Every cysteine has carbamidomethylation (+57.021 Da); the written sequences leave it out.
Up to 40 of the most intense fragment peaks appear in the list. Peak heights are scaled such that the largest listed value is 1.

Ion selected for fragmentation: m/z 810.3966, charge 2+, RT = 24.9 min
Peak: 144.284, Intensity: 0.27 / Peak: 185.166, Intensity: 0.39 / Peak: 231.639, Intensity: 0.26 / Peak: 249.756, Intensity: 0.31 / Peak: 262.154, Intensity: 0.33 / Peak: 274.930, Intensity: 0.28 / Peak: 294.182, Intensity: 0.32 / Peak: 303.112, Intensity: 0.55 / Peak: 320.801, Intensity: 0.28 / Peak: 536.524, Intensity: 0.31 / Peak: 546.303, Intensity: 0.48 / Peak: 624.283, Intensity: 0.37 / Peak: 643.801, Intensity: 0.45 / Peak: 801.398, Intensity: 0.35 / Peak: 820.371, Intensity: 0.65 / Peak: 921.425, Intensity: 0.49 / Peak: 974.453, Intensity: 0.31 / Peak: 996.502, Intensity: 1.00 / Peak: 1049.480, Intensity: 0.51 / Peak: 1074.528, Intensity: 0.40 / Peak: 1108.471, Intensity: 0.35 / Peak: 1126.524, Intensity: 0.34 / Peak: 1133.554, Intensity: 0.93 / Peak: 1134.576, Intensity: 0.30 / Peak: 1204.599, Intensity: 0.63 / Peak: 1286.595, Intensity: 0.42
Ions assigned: 294.182 (y2+); 303.112 (b3+); 801.398 (precursor-H2O++); 996.502 (y10+); 1133.554 (y11+); 1204.599 (y12+)
Interpretation: ACALAHGEGSTALSFK (0.90)
Molecular formula: C69H110N20O23S; Monoisotopic mass: 1618.7773 Da; Share of listed intensity explained: 33%; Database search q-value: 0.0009; From protein: Uncharacterized protein (FEAC_24340, A0A0D8FRA0); Taxon: Ferrimicrobium acidiphilum; Precursor neutral mass: 1618.779 Da; Order not shown by the fragments: A1-A3, G7-S14, F15-K16

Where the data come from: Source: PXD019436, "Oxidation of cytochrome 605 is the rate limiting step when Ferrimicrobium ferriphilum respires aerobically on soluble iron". Sampled organism(s): Ferrimicrobium acidiphilum DSM 19497. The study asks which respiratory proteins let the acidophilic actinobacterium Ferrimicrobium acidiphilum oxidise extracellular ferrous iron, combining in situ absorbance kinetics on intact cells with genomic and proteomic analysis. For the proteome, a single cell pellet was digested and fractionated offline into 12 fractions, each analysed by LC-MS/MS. Conditions of this sample: strain: DSM 19497; material: cells. The proteins had been digested by trypsin. Spectra were acquired by HCD fragmentation; the instrument was Orbitrap Fusion.